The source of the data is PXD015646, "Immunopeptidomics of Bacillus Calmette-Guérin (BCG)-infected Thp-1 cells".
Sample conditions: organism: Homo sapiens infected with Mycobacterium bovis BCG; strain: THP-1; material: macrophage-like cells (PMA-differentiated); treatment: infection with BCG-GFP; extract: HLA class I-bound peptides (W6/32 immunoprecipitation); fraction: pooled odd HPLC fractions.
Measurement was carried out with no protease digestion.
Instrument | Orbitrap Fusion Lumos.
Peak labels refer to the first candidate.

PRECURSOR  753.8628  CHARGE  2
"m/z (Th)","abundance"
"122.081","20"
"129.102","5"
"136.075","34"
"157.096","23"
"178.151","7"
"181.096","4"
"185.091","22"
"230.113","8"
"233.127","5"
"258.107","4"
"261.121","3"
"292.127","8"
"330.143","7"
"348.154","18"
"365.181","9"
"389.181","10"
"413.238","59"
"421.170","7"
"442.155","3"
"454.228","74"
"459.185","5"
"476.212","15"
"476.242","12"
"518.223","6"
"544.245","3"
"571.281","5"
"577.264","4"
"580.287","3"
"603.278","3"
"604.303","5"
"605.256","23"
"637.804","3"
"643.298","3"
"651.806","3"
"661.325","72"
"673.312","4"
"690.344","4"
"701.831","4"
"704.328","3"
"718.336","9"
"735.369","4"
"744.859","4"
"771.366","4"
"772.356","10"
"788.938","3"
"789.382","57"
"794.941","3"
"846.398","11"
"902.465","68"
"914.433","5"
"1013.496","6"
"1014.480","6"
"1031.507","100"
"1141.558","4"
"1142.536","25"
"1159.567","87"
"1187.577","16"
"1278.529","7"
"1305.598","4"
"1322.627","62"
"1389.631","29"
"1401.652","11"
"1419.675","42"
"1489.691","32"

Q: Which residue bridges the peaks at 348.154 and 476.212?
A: The observed gap, 128.058, agrees with the residue mass of glutamine (Q), 128.059.

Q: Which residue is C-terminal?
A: Valine (V).

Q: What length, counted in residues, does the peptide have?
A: It contains 13 residues.

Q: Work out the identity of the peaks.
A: [(476.242, "y(4)"), (604.303, "y(5)"), (661.325, "y(6)"), (789.382, "y(7)"), (902.465, "y(8)"), (1031.507, "y(9)"), (1159.567, "y(10)"), (580.287, "y(10)++"), (1322.627, "y(11)"), (1419.675, "y(12)"), (185.091, "b(2)"), (348.154, "b(3)"), (476.212, "b(4)"), (605.256, "b(5)"), (718.336, "b(6)"), (846.398, "b(7)"), (1187.577, "b(10)"), (637.804, "b(11)++"), (1389.631, "b(12)"), (771.366, "y(7)-H2O"), (772.356, "y(7)-NH3"), (1013.496, "y(9)-H2O"), (1014.480, "y(9)-NH3"), (1141.558, "y(10)-H2O"), (1142.536, "y(10)-NH3"), (571.281, "y(10)-H2O++"), (1305.598, "y(11)-NH3"), (701.831, "y(12)-NH3++"), (330.143, "b(3)-H2O"), (459.185, "b(4)-NH3"), (157.096, "a(2)"), (690.344, "a(6)"), (744.859, "p-H2O++"), (230.113, "int. QE-CO"), (233.127, "int. PY-CO"), (258.107, "int. QE"), (261.121, "int. PY"), (292.127, "int. YQ"), (389.181, "int. PYQ"), (421.170, "int. YQE"), (518.223, "int. PYQE"), (136.075, "imm Y")]

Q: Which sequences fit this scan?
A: SPYQELQGQRSDV
Match confidence: very strong, 99%

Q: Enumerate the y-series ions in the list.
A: y4, y5, y6, y7, y8, y9, y10, y11 and y12.